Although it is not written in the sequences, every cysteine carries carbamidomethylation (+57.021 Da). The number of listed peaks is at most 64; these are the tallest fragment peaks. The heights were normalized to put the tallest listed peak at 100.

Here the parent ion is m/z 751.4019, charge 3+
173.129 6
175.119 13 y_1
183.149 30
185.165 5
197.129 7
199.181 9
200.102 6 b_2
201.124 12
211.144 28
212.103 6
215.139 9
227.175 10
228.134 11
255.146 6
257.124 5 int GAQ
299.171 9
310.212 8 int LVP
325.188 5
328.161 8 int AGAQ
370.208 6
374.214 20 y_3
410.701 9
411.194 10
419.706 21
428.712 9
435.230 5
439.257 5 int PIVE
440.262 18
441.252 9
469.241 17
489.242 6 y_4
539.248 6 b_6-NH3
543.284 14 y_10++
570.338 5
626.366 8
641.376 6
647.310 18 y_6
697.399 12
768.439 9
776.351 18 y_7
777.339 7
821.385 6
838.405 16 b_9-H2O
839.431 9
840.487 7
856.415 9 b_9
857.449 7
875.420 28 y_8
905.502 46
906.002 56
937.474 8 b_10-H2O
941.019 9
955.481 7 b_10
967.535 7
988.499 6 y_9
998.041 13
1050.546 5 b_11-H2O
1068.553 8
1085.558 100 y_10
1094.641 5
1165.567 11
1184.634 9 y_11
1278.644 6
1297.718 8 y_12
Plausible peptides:
1. QALDAGAQTVLVPIVESADQAR [firm]
Modifications: none
Molecular formula: C96H162N28O34
Precursor error: +1.4 ppm
Bond coverage: 12 of 21
Species: Ruegeria pomeroyi
Neutral mass: 2251.184 Da
Order not fixed by the main ion series: Q1-A2, L3-T9, S17-A18, Q20-A21

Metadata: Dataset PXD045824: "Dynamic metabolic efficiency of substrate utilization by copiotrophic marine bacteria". Species listed for the study: Alteromonas macleodii and Ruegeria pomeroyi DSS-3. The sample: strain: DSS-3; material: cells; medium: acetate. Digestion of the proteins employed trypsin. Instrument: Orbitrap Fusion.